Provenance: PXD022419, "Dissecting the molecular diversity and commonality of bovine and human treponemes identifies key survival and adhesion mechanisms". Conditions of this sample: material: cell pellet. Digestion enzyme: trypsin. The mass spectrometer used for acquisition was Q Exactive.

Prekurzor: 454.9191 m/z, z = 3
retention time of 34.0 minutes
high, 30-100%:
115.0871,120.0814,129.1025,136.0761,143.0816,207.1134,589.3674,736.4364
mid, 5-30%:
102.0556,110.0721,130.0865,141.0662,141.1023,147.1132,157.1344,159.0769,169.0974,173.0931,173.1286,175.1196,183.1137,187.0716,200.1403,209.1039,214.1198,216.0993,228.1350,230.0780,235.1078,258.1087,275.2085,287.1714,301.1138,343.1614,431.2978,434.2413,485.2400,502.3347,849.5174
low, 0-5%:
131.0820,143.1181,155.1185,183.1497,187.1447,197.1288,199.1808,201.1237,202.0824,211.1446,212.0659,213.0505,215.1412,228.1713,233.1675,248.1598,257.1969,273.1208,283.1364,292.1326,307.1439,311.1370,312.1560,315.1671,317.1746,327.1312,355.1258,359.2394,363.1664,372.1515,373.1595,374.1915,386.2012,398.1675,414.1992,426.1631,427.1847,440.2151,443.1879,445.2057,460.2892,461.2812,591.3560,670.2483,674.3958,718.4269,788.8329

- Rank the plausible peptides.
  1. AAAADNLFSAGVKK (99%)

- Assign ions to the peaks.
  - 147.1132: y1
- 275.2085: y2
- 431.2978: y4
- 502.3347: y5
- 589.3674: y6
- 736.4364: y7
- 849.5174: y8
- 143.0816: b2
- 214.1198: b3
- 129.1025: y1-H2O
- 130.0865: y1-NH3
- 257.1969: y2-H2O
- 718.4269: y7-H2O
- 115.0871: a2
- 131.0820: internal SA-CO
- 141.0662: internal SA-H2O
- 159.0769: internal SA
- 187.0716: internal AD
- 200.1403: internal NL-CO
- 202.0824: internal DN-CO
- 207.1134: internal FS-CO
- 216.0993: internal SAG
- 228.1350: internal NL
- 228.1713: internal VK
- 230.0780: internal DN
- 235.1078: internal FS
- 258.1087: internal AAD
- 301.1138: internal ADN
- 315.1671: internal SAGV
- 343.1614: internal DNL
- 363.1664: internal FSAG
- 372.1515: internal AADN
- 414.1992: internal ADNL
- 120.0814: immonium F